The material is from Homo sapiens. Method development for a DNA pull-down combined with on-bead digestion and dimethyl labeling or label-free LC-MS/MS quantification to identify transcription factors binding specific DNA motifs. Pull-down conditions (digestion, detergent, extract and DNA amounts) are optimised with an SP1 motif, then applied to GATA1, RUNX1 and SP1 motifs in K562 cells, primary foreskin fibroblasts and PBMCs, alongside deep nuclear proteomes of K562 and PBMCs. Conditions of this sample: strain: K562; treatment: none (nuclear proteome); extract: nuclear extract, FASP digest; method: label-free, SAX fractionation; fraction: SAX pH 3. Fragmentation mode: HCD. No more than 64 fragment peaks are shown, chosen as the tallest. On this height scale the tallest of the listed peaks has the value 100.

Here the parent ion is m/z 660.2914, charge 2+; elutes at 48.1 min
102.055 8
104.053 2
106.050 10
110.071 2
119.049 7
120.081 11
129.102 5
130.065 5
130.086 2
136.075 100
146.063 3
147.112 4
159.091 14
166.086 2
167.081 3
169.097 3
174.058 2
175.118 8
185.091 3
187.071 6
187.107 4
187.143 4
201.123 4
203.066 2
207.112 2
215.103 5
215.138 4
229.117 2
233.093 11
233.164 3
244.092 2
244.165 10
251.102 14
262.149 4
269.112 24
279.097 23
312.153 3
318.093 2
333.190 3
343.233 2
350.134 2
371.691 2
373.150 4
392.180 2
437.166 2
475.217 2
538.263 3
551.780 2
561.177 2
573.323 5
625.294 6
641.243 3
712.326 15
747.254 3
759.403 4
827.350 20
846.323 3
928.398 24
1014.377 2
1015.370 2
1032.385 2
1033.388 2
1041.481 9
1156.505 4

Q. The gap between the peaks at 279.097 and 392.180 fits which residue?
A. For a gap of 113.083, the match is leucine or isoleucine (L/I), with residue mass 113.084.

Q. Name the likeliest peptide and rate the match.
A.
1) YDLTDSSSFER | 99%

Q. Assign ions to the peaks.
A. immonium E = 102.055, immonium F = 120.081, immonium Y = 136.075, y1 = 175.118, internal LT-CO = 187.143, internal DL-CO = 201.123, internal DS = 203.066, internal LT = 215.138, internal DL = 229.117, a2 = 251.102, b2 = 279.097, b3 = 392.180, b4-H2O = 475.217, y4 = 538.263, y5 = 625.294, y6 = 712.326, y7 = 827.350, y8 = 928.398, y9 = 1041.481, y10 = 1156.505

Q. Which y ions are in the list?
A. y1, y4, y5, y6, y7, y8, y9 and y10.

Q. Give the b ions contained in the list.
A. b2 and b3.

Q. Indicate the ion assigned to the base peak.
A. m/z 136.075 represents immonium Y, namely the immonium ion of tyrosine.